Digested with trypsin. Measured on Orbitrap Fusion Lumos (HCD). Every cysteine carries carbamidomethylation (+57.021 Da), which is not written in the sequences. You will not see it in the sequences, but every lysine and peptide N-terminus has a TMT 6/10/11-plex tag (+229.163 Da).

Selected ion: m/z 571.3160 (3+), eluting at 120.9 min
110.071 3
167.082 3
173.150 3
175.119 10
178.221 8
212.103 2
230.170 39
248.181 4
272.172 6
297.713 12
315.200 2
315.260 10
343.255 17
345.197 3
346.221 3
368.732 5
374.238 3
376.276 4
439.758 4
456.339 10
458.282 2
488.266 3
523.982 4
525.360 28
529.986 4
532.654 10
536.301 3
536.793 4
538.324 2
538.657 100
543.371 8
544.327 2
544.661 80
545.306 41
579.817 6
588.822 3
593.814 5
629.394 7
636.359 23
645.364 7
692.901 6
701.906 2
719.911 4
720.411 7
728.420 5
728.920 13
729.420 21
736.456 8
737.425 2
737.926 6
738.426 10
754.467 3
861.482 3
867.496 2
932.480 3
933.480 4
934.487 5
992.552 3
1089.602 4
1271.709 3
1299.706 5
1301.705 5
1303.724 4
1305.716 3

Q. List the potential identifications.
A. ILS[Phospho]PNMTNKR (prob. 0.99)

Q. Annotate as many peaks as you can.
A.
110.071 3 ?
167.082 3 ?
173.150 3 ?
175.119 10 y1
178.221 8 ?
212.103 2 int(PN)
230.170 39 tag ion
248.181 4 ?
272.172 6 ?
297.713 12 ?
315.200 2 y3-NH3^2
315.260 10 a1
343.255 17 b1
345.197 3 ?
346.221 3 ?
368.732 5 ?
374.238 3 y4^2
376.276 4 ?
439.758 4 y5^2
456.339 10 b2
458.282 2 ?
488.266 3 y6-NH3^2
523.982 4 ?
525.360 28 b3-H3PO4
529.986 4 ?
532.654 10 ?
536.301 3 y7-H2O^2
536.793 4 y7-NH3^2
538.324 2 ?
538.657 100 p-H3PO4^3
543.371 8 ?
544.327 2 ?
544.661 80 ?
545.306 41 y7^2
579.817 6 y8-H3PO4^2
588.822 3 ?
593.814 5 ?
629.394 7 y3-NH3
636.359 23 y9-H3PO4^2
645.364 7 ?
692.901 6 ?
701.906 2 ?
719.911 4 ?
720.411 7 ?
728.420 5 ?
728.920 13 ?
729.420 21 ?
736.456 8 b5-H3PO4
737.425 2 ?
737.926 6 ?
738.426 10 ?
754.467 3 ?
861.482 3 y5-NH3
867.496 2 b6-H3PO4
932.480 3 ?
933.480 4 ?
934.487 5 ?
992.552 3 y6
1089.602 4 y7
1271.709 3 y9-H3PO4
1299.706 5 ?
1301.705 5 ?
1303.724 4 ?
1305.716 3 ?

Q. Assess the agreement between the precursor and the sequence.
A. The m/z should be 571.3159 in theory, so the error is +0.2 ppm.

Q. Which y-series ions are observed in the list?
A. y1, y4, y5, y6 and y7.